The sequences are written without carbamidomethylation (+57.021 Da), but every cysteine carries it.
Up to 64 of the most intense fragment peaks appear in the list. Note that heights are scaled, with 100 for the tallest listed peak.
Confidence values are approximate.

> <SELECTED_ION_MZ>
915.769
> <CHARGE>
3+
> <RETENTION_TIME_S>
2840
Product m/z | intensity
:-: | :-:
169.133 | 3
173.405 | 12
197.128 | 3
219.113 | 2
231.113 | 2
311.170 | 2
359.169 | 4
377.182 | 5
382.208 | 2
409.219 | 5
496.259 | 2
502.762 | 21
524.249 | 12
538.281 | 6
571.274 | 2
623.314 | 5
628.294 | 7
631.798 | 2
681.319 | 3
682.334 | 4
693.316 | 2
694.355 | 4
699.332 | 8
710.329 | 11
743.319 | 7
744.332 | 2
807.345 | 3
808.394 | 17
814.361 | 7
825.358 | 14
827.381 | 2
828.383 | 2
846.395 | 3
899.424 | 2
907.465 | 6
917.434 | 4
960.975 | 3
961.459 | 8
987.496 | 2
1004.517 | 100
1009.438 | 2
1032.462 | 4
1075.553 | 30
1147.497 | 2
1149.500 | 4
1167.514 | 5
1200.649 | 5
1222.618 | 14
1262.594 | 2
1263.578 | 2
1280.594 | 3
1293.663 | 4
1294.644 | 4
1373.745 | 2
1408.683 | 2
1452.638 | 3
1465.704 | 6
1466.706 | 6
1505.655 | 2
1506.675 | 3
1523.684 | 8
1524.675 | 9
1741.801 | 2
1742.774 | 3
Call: FTQFWDPSGTIGDAFAPVNAVDAYR (prob. 0.99)
Modified residues: none | Chemical formula: C127H177N31O38 | Cleavages seen: 17 of 24 | From protein: Ycf48-like protein (FEAC_01790, A0A0D8FZ06) | Protein positions: 341-365 | Taxon: Ferrimicrobium acidiphilum | Observed mass: 2744.285 Da | Order not fixed by the main ion series: F1-Q3, P7-S8, G9-T10, V21-D22, A23-R25
Peak annotations:
169.133,internal PV-CO
197.128,internal PV
219.113,internal AF
231.113,b(2)-H2O
311.170,internal PVN
359.169,b(3)-H2O
377.182,b(3)
382.208,internal APVN
409.219,y(3)
496.259,a(4)
502.762,y(9) 2+
524.249,b(4)
538.281,y(10) 2+
623.314,y(5)
682.334,a(5)
694.355,y(6)
710.329,b(5)
807.345,b(6)-H2O
808.394,y(7)
825.358,b(6)
907.465,y(8)
960.975,y(19) 2+
987.496,y(9)-NH3
1004.517,y(9)
1009.438,b(8)
1075.553,y(10)
1149.500,b(10)-H2O
1167.514,b(10)
1222.618,y(11)
1262.594,b(11)-H2O
1263.578,b(11)-NH3
1280.594,b(11)
1293.663,y(12)
1408.683,y(13)
1452.638,b(13)
1465.704,y(14)
1466.706,y(14) 13C
1505.655,b(14)-H2O
1523.684,b(14)
1524.675,b(14) 13C
1741.801,b(16)

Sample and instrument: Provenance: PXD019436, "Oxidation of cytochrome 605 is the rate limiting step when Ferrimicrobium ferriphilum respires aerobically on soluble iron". Source organism: Ferrimicrobium acidiphilum DSM 19497. Sample conditions: strain: DSM 19497; material: cells. Protein digestion was performed with trypsin. Recorded with HCD fragmentation (instrument: Orbitrap Fusion).